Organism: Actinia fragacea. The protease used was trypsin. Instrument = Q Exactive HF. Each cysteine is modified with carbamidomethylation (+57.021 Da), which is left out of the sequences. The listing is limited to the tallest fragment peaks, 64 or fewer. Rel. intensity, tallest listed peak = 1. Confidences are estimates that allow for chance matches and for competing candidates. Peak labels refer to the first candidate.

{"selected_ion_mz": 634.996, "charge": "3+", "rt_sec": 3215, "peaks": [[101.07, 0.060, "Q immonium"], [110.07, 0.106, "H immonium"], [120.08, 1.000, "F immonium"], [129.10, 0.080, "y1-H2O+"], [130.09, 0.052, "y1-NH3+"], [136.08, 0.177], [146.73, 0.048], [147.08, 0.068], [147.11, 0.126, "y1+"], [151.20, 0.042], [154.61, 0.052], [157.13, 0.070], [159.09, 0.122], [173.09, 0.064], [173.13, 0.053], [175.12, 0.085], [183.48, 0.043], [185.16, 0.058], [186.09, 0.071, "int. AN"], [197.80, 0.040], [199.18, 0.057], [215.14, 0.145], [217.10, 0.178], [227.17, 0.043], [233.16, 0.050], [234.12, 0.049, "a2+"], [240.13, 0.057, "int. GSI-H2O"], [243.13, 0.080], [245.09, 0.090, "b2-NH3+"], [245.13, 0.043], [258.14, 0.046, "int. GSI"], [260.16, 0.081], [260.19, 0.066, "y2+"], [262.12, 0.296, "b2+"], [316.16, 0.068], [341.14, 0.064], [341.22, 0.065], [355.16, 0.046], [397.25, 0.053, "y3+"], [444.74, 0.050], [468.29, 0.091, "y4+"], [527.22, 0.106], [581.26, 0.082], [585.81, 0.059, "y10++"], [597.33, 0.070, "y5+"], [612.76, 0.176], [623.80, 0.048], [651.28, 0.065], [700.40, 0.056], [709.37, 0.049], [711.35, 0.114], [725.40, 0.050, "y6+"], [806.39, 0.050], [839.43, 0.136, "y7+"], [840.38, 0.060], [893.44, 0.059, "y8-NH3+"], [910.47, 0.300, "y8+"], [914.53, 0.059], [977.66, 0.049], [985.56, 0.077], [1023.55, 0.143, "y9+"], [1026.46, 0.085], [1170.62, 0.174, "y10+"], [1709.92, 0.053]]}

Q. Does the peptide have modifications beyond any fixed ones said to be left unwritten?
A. No, none to report.

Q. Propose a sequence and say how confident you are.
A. FNVDGSIFIANQEAHIK
Confidence: 0.99

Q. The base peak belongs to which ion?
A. The ion F immonium accounts for m/z 120.08: the immonium ion of phenylalanine.